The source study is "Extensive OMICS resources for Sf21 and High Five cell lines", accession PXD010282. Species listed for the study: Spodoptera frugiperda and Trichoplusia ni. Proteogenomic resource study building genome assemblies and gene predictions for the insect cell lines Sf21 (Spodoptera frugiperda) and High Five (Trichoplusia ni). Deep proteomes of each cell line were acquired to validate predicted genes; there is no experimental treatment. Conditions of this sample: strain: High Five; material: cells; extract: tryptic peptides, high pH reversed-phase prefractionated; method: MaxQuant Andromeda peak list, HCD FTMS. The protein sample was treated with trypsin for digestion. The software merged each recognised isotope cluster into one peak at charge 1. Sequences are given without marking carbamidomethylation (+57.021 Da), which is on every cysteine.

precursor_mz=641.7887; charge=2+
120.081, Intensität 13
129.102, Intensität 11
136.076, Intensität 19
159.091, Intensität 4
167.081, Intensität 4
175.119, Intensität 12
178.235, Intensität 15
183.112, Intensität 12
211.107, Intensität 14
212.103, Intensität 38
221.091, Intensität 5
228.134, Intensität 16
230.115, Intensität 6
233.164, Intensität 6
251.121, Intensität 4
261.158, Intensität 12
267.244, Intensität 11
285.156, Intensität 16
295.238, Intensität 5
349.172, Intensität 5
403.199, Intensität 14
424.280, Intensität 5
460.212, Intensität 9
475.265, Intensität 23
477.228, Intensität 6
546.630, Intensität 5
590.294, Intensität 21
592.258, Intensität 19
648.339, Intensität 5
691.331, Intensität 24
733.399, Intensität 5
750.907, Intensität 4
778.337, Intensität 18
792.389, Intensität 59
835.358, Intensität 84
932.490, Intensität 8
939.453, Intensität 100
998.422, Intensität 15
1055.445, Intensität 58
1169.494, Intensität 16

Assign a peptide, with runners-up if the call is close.
LNGYGWDQSDK
Confidence: high, 99%
Close rivals: none close

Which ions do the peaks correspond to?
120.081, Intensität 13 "?"
129.102, Intensität 11 "y1-H2O"
136.076, Intensität 19 "immonium Y"
159.091, Intensität 4 "immonium W"
167.081, Intensität 4 "?"
175.119, Intensität 12 "?"
178.235, Intensität 15 "?"
183.112, Intensität 12 "?"
211.107, Intensität 14 "b2-NH3"
212.103, Intensität 38 "?"
221.091, Intensität 5 "int GY"
228.134, Intensität 16 "b2"
230.115, Intensität 6 "?"
233.164, Intensität 6 "?"
251.121, Intensität 4 "?"
261.158, Intensität 12 "?"
267.244, Intensität 11 "?"
285.156, Intensität 16 "b3"
295.238, Intensität 5 "?"
349.172, Intensität 5 "y3"
403.199, Intensität 14 "?"
424.280, Intensität 5 "?"
460.212, Intensität 9 "?"
475.265, Intensität 23 "?"
477.228, Intensität 6 "y4"
546.630, Intensität 5 "?"
590.294, Intensität 21 "?"
592.258, Intensität 19 "y5"
648.339, Intensität 5 "?"
691.331, Intensität 24 "?"
733.399, Intensität 5 "?"
750.907, Intensität 4 "?"
778.337, Intensität 18 "y6"
792.389, Intensität 59 "?"
835.358, Intensität 84 "y7"
932.490, Intensität 8 "?"
939.453, Intensität 100 "?"
998.422, Intensität 15 "y8"
1055.445, Intensität 58 "y9"
1169.494, Intensität 16 "y10"